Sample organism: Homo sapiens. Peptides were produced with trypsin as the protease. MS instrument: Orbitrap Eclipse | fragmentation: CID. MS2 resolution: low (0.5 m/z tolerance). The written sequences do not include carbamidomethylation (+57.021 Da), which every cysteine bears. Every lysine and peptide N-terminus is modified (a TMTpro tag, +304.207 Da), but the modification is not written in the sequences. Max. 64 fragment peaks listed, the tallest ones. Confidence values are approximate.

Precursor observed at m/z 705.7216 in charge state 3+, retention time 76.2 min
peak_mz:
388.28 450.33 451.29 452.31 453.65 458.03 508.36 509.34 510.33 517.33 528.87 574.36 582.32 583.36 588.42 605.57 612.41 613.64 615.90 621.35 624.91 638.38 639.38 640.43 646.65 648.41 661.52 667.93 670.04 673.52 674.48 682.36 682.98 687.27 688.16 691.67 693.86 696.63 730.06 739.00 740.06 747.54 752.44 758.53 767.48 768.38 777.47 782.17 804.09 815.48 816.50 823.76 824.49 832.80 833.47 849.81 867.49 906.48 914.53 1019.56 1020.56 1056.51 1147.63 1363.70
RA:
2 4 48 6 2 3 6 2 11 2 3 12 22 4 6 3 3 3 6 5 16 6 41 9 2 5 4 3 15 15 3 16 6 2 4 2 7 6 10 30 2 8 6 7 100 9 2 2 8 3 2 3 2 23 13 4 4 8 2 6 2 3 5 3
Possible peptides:
1. LTEEELQTDLGMK (99%)
Modified residues: only the fixed ones
Precursor mass error: +0.2 ppm
Bond coverage: 10 of 12
Protein match: NAD(+) hydrolase SARM1 (SARM1, Q6SZW1)
Organism: Homo sapiens
Observed mass: 2114.143 Da
Ion assignments: 451.29 = y1 +K, 582.32 = y2 +M, 639.38 = y3 +G, 752.44 = y4 +L, 867.49 = y5 +D, 605.57 = y8²⁺ +LQT, 670.04 = y9²⁺ +E, 648.41 = b3 +LTE, 777.47 = b4 +E, 906.48 = b5 +E, 1019.56 = b6 +L, 510.33 = b6²⁺, 1147.63 = b7 +Q, 574.36 = b7²⁺, 624.91 = b8²⁺ +T, 1363.70 = b9 +D, 682.36 = b9²⁺, 739.00 = b10²⁺ +L, 767.48 = b11²⁺ +G, 832.80 = b12²⁺ +M, 621.35 = y3-H2O, 673.52 = b9-H2O²⁺, 730.06 = b10-H2O²⁺, 452.31 = y1 isotope, 583.36 = y2 isotope, 640.43 = y3 isotope, 1020.56 = b6 isotope